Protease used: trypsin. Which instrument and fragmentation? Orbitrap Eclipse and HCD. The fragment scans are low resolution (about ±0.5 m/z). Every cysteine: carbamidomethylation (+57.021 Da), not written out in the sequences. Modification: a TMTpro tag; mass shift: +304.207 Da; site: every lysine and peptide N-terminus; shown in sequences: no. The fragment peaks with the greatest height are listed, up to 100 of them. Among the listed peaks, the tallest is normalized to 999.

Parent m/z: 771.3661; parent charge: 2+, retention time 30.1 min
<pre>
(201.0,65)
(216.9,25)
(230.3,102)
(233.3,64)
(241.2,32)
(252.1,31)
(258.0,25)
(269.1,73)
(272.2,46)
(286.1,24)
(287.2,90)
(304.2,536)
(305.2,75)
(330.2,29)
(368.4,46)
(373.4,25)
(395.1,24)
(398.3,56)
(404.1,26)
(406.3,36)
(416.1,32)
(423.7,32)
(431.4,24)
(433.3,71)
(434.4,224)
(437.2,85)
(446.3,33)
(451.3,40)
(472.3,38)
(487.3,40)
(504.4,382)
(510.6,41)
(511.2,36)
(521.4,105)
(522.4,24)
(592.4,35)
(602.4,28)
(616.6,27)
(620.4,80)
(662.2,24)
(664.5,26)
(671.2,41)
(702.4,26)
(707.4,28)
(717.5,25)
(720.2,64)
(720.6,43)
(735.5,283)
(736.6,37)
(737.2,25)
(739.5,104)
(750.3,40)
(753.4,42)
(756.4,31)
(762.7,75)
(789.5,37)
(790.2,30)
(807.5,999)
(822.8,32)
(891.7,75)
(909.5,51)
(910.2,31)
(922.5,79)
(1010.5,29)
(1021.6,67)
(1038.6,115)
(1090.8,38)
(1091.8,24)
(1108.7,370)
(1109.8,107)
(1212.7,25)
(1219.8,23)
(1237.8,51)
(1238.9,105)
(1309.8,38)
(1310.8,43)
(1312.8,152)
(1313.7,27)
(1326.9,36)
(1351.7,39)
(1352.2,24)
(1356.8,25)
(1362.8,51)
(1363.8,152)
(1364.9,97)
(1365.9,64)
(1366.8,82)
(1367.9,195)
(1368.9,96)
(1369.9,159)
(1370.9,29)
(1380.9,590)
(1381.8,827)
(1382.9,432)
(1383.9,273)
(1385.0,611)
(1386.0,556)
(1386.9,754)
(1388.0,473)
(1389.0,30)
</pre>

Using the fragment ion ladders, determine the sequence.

Precursor m/z 771.3661, charge 2+, neutral mass 1540.718 Da.

y series, C-terminal end first, starting from the mass of water plus a proton (19.018):
y2 304.2: +285.2 = tentatively E + R, or V + W, order unknown
y3 433.3: +129.1 = E
y4 504.4: +71.1 = A
y? 807.5: +303.1 = tentatively F + R, or M(+15.99) + R, order unknown
y? 922.5: +115.0 = D
y? 1021.6: +99.1 = V
y? 1108.7: +87.1 = S
Last y ion to whole peptide (MH+): 433.0 = E with the terminal +304.21

Reading from the N-terminal end, the b series starts at a proton (1.007):
b1 434.4: +433.4 = E with the terminal +304.21
b2 521.4: +87.0 = S
b3 620.4: +99.0 = V
b4 735.5: +115.1 = D
b5 822.8: +87.3 = S
b6 909.5: +86.7 = S
b7 1038.6: +129.1 = E
b9 1238.9: +200.3 = tentatively A + E, or L/I + S, or T + V, order unknown
b10 1367.9: +129.0 = E
Last b -> MH+ - H2O (whole peptide): 155.8 = R

Answer: the peptide is ESVDSSEAEER, with calculated mass 1540.718 Da.

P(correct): 0.99
Matched peaks:
* 287.2 = y2-NH3+
* 304.2 = y2+
* 433.3 = y3+
* 434.4 = b1+
* 487.3 = y4-NH3+
* 504.4 = y4+
* 521.4 = b2+
* 522.4 = b2+ M+1
* 602.4 = b3-H2O+
* 620.4 = b3+
* 702.4 = y6-H2O+
* 717.5 = b4-H2O+
* 735.5 = b4+
* 736.6 = b4+ M+1
* 789.5 = y7-H2O+
* 807.5 = y7+
* 822.8 = b5+
* 891.7 = b6-H2O+
* 909.5 = b6+
* 922.5 = y8+
* 1021.6 = y9+
* 1038.6 = b7+
* 1108.7 = y10+
* 1238.9 = b9+
* 1367.9 = b10+
* 1368.9 = b10+ M+1